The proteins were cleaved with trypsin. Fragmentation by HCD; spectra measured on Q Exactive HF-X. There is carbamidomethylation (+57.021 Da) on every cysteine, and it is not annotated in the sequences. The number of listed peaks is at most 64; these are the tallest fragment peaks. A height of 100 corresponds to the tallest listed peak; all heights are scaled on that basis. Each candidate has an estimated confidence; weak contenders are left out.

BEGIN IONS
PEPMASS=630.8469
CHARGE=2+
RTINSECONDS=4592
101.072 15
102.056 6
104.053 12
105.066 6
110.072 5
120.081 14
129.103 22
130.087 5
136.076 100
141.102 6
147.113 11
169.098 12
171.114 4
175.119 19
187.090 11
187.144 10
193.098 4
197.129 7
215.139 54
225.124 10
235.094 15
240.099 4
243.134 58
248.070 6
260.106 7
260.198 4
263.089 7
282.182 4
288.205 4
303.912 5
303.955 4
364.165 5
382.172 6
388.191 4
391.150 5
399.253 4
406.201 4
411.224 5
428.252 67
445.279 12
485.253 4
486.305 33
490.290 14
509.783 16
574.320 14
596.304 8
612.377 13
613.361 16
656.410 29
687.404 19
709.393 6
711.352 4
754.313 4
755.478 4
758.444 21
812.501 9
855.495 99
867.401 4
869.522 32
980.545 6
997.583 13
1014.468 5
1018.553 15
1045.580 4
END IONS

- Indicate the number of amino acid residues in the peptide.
  11 amino acid residues.

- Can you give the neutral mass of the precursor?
  1259.679 Da; that is (m/z − 1.00728) times 2.

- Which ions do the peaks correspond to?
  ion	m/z
y1	147.11
y2	260.20
y4	445.28
y5	574.32
y6	687.40
y7	758.44
y8	855.50
y8++	428.25
y9	1018.55
y9++	509.78
b2	243.13
b3	406.20
y1-H2O	129.10
y1-NH3	130.09
b2-H2O	225.12
b3-H2O	388.19
a1	102.06
a2	215.14
internal-PA-CO	141.10
internal-PA	169.10
internal-PAL	282.18
internal-PALE	411.22
internal-PALEGQ	596.30
immonium Q	101.07
immonium Y	136.08

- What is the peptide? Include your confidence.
  1) ELYPALEGQLK - 0.99

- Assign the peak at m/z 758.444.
  The peak at m/z 758.444 is assigned to y7, which represents the last 7 residues (ALEGQLK), charge 1+.

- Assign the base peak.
  The ion immonium Y accounts for m/z 136.076: the immonium ion of tyrosine.

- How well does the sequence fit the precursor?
  +2.5 ppm, based on a calculated m/z of 630.8454.